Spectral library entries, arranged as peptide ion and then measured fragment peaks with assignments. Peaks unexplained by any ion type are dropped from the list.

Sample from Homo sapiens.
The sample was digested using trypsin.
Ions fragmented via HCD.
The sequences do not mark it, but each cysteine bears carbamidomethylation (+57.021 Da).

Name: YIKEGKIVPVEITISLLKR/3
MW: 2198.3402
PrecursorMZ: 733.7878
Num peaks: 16
136.0759 64 immonium Y
175.1194 42 y(1)
249.1596 100 a(2)
277.1546 40 b(2)
326.1698 18 internal-PVE
398.2766 12 internal-GKIV
415.7785 11 y(7)^2+
529.3811 19 y(4)
616.4155 69 y(5)
634.9016 46 y(11)^2+
729.4980 24 y(6)
830.5422 86 y(7)
943.6252 22 y(8)
962.1057 14 y(17)^2+
1072.6743 43 y(9)
1268.7959 23 y(11)
Est. probability: 0.99